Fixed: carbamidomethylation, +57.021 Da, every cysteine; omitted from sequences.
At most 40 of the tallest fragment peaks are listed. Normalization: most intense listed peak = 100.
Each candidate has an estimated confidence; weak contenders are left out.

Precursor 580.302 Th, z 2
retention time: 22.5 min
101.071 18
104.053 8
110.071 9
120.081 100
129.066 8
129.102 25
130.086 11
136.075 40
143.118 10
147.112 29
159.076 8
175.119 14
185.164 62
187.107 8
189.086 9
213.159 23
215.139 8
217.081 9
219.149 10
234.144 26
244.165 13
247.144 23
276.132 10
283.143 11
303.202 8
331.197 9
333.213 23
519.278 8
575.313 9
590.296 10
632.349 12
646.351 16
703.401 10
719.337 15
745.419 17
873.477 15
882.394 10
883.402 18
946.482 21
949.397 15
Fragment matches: 101.071 imm(Q); 159.076 b2; 175.119 y1; 575.313 y5; 646.351 y6; 745.419 y7; 873.477 y9
Interpretation: SAQGAVAALESR (fairly high)
Formula: C47H82N16O18
Monoisotopic mass: 1158.5993 Da
Cleavages seen: 6 of 11
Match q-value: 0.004
Source protein: GMP synthase [glutamine-hydrolyzing] (At1g63660, Q9CAD1)
Position in protein: 159-170
Organism: Arabidopsis thaliana
Residues the ladder does not order: S1-A2, G4-A5, A8-S11

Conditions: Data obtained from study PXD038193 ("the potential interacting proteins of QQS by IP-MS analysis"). Taxon: Arabidopsis thaliana. Conditions of this sample: material: anthers; time: flower stage 12-15; genotype: QQS overexpression (35S:QQS-Flag); extract: anti-FLAG immunoprecipitation. The digesting enzyme was trypsin. Spectra were acquired by HCD fragmentation; the instrument was LTQ.